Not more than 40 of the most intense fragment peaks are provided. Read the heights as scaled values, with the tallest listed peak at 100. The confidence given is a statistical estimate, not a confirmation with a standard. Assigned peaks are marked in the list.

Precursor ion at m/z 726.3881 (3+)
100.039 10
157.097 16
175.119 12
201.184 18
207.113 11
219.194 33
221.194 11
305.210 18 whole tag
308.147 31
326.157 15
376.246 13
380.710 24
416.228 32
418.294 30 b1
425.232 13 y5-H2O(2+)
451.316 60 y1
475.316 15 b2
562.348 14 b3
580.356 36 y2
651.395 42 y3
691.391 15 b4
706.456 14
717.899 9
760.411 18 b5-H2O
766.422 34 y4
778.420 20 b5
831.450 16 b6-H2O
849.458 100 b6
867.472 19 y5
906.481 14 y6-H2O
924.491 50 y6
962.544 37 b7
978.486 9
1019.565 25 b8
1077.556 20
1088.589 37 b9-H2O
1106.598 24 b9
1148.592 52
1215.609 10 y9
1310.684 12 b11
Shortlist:
#1 [+304.2054]-IGSESALGSFGTDAEK[+304.2054], almost certain
Modifications: an iTRAQ 8-plex tag on the N-terminus and an iTRAQ 8-plex tag on K16
Error: -2.2 ppm
Cleavages seen: 15 of 15
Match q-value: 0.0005
Protein match: Heat shock protein Hsp70 (HSP70F, B7GE61)
Location: 638-653
Species: Phaeodactylum tricornutum
Precursor neutral mass: 2176.142 Da
Order not fixed by the main ion series: none

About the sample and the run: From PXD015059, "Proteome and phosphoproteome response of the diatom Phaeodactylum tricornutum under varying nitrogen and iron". Organism of origin: Phaeodactylum tricornutum. Sample conditions: material: cells. Proteolysis: trypsin. MS instrument: LTQ Orbitrap Velos.